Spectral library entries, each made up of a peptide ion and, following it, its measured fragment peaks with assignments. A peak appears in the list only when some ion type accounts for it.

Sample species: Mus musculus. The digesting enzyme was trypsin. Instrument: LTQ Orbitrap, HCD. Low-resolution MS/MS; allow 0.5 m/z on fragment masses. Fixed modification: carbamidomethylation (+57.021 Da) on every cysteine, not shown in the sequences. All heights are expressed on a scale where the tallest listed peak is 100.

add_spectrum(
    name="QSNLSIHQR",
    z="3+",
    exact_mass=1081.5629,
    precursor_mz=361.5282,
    mz=[440.25,220.67,303.24,640.36,110.11,553.37,175.13,441.26,302.22,320.73,277.36,425.22,641.42,199.12,423.24,512.29,554.30,286.15,198.15,355.59,377.30,753.49,285.22],
    y=[100,57,52,45,37,31,29,25,25,22,20,18,15,14,11,11,10,9,9,8,6,5,5],
    ion=["y3","y3++","y2","y5","imm(H)","y4","y1","y3 isotope","a3","y5++","y4++","b4-H2O or y7-H2O++","y5 isotope","b2-NH3","y3-NH3","b5-H2O","y4 isotope","y2-NH3","b2-H2O","precursor-H2O+++","y6++","y6","y2-H2O"]
)
Probability correct: 0.99